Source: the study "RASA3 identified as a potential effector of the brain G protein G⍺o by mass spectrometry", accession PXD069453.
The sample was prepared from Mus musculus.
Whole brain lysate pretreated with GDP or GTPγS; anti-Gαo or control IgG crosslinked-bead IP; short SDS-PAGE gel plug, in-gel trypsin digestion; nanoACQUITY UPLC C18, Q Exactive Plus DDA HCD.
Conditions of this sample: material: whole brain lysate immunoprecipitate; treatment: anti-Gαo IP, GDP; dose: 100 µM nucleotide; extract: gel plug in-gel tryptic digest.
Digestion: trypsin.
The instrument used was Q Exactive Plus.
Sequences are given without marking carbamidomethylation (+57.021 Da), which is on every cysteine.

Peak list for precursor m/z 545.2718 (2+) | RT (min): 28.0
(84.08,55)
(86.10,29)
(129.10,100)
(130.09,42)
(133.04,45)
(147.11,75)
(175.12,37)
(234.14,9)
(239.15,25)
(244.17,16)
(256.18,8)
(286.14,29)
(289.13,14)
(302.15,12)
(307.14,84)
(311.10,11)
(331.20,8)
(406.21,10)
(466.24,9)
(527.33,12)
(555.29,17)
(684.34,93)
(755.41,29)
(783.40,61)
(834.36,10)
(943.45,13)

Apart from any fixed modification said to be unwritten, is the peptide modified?
No, none.

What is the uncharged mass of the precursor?
(m/z − 1.00728) × 2 = 1088.529 Da.

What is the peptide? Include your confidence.
- VRPSDEVCK, 99%

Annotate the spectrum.
* 129.10 = y(1)-H2O
* 684.34 = b(6)
* 307.14 = y(2)
* 147.11 = y(1)
* 783.40 = b(7)
* 84.08 = K-NH3 immonium
* 133.04 = C(cam) immonium
* 130.09 = y(1)-NH3
* 755.41 = a(7)
* 239.15 = b(2)-NH3
* 555.29 = b(5)
* 289.13 = y(2)-H2O
* 943.45 = b(8)
* 406.21 = y(3)
* 834.36 = y(7)
* 256.18 = b(2)

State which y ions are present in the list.
y1, y2, y3 and y7.

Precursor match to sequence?
With a calculated m/z of 545.2715, the error comes to +0.6 ppm.

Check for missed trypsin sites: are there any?
Missed sites: 0.

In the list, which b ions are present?
b2, b5, b6, b7 and b8.